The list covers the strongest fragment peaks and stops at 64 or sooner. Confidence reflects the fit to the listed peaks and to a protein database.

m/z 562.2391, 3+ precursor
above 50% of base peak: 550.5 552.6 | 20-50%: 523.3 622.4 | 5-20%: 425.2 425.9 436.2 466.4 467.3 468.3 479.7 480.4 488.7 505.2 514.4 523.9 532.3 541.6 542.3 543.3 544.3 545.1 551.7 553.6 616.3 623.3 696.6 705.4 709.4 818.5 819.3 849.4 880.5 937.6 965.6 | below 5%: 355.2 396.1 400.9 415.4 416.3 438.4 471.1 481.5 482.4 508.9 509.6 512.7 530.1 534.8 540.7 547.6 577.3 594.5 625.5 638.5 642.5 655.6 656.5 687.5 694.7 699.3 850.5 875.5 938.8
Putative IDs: unidentified
Precursor neutral mass: 1683.695 Da

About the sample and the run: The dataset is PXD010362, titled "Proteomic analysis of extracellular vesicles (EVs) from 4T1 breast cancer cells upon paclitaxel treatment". The specimen is from Mus musculus. Sample details: strain: 4T1; material: extracellular vesicles; treatment: vehicle (cremophor); time: 72 h; medium: EV-depleted medium with 5% FBS. The instrument in this experiment was LTQ Orbitrap Elite. Fragment masses are of low resolution, good to about 0.5 m/z.